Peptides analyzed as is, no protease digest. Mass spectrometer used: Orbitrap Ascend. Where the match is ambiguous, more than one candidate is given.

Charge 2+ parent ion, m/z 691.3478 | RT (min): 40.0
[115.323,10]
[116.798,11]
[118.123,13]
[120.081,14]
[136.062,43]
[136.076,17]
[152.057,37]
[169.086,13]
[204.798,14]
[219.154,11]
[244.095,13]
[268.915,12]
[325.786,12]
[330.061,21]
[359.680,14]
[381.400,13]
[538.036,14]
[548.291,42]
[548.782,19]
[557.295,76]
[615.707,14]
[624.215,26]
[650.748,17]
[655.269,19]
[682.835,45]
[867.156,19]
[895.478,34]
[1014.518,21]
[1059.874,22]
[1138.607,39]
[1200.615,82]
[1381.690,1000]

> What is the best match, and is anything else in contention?
NEDKWRGKVSY
Estimated probability: 99%
Competing matches: none

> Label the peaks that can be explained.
[(1381.690, "parent"), (1200.615, "b10"), (557.295, "b9²⁺"), (682.835, "parent-NH3²⁺"), (548.291, "b9-H2O²⁺"), (1138.607, "y9"), (895.478, "y7"), (1014.518, "b8"), (548.782, "b9-NH3²⁺"), (136.076, "imm Y"), (244.095, "b2")]

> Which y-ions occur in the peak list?
y7 and y9.

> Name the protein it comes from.
Interferon-induced GTP-binding protein Mx1 (MX1, P20591), residues 116 to 126.